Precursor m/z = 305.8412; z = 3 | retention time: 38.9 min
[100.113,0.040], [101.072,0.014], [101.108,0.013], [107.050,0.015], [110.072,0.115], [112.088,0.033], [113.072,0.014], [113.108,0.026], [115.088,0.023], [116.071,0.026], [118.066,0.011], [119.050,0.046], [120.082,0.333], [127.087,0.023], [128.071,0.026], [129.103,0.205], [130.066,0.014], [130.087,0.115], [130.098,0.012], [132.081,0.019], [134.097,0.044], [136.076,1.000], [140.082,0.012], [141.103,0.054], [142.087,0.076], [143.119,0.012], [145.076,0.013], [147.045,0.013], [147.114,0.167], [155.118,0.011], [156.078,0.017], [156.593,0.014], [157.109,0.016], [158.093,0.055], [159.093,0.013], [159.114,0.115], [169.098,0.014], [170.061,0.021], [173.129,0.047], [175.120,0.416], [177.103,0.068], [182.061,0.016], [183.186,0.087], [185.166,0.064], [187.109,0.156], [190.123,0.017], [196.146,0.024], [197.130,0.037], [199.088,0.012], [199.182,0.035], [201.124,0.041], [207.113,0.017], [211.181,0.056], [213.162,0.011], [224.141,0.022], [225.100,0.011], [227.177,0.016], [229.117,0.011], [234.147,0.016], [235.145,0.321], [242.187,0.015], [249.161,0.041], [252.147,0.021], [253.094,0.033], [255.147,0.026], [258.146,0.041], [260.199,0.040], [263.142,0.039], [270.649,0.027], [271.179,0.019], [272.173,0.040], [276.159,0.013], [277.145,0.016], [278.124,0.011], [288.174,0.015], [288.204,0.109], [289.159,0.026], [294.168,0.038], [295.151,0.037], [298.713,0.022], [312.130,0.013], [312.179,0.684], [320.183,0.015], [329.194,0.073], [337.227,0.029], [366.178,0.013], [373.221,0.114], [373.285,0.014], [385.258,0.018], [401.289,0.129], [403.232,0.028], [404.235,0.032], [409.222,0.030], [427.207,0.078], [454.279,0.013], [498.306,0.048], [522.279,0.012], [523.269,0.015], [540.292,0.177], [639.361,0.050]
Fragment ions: 175.12 y1 +R; 312.18 y2 +H; 156.59 y2++; 427.21 y3 +D; 540.29 y4 +L; 270.65 y4++; 639.36 y5 +V; 320.18 y5++; 157.11 y1-H2O; 158.09 y1-NH3; 294.17 y2-H2O; 295.15 y2-NH3; 522.28 y4-H2O; 523.27 y4-NH3; 249.16 a2; 185.17 internal VL-CO; 213.16 internal VL; 225.10 internal DH-CO; 235.15 internal YV-CO; 253.09 internal DH; 263.14 internal YV; 366.18 internal LDH; 110.07 H immonium; 112.09 R-NH3 immonium; 136.08 Y immonium
Sequence: IYVLDHR 0.99
Mods: none; Formula: C42H66N12O11; Mass error: +4.8 ppm; Matched intensity: 51%; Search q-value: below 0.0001; Protein match: Mitofusin (FZO1, Q59P94); Protein positions: 313-319; Taxon: Candida albicans; Neutral mass: 914.502 Da

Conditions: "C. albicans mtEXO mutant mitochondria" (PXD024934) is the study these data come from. Organism of origin: Candida albicans. The sample: material: isolated mitochondria; extract: FASP trypsin digest. Digestion: trypsin. The instrument in this experiment was LTQ Orbitrap Elite; ions were fragmented by HCD.